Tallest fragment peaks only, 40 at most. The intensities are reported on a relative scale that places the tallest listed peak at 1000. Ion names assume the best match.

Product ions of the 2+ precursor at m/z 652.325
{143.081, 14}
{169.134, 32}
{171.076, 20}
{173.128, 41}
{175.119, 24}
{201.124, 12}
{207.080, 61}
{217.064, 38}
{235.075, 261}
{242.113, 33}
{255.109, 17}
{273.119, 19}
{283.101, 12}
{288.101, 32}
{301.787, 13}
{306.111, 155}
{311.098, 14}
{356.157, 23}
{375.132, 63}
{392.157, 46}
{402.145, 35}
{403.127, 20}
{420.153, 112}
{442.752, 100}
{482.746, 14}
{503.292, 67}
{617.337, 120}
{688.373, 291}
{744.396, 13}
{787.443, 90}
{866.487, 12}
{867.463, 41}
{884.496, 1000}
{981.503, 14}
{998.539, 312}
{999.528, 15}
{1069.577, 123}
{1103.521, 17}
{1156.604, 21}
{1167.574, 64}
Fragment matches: 175.119: y1 +R | 503.292: y5 | 617.337: y6 +N | 688.373: y7 +A | 787.443: y8 +V | 884.496: y9 +P | 442.752: y9²⁺ | 998.539: y10 +N | 1069.577: y11 +A | 1156.604: y12 +S | 235.075: b2 +M[Oxidation]S | 306.111: b3 +A | 420.153: b4 +N | 866.487: y9-H2O | 867.463: y9-NH3 | 981.503: y10-NH3 | 171.076: b2-CH4SO | 217.064: b2-H2O | 242.113: b3-CH4SO | 288.101: b3-H2O | 356.157: b4-CH4SO | 402.145: b4-H2O | 403.127: b4-NH3 | 207.080: a2 | 392.157: a4 | 255.109: internal-SAN-H2O | 273.119: internal-SAN
Proposed peptides:
1. M[Oxidation]SANPVANGGTIR - 99%
Modifications: oxidation on M1
Theoretical neutral mass: 1302.6350 Da
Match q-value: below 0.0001
From protein: Phosphoketolase (SMACR_06396, A0A8S8ZI62)
Residues whose order the peaks leave open: G9-I12

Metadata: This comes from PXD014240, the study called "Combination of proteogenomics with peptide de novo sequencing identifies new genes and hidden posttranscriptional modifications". Organism of origin: Sordaria macrospora. Conditions of this sample: strain: R19027 (wild type); genotype: wild type; genome: PRJNA391581; material: mycelium; time: 7 days; medium: BMM liquid medium; method: trypsin digestion, pH 8. The protease here was trypsin.